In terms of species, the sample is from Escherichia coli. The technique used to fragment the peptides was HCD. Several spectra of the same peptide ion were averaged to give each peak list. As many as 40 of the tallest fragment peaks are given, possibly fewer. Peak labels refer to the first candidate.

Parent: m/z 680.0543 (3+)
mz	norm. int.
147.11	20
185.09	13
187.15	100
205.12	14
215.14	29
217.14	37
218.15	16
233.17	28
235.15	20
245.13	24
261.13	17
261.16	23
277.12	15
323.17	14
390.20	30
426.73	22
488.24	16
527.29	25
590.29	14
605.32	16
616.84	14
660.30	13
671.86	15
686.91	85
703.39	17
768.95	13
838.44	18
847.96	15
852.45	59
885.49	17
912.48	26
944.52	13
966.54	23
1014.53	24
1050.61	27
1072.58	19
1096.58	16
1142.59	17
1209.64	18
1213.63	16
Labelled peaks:
686.91,y13(2+)
390.20,b3
233.17,a2
1050.61,y10
261.16,b2
Interpretation: IFEIYPPKPLHSIALGSR, probability 90%
Molecular formula: C97H152N24O24 | Bonds covered: 4 of 17 | Source protein: Uncharacterized protein YjjU (yjjU, P39407) | Residues: 262-279 | Order not shown by the fragments: I1-F2, I4-Y5, P6-K8, P9-R18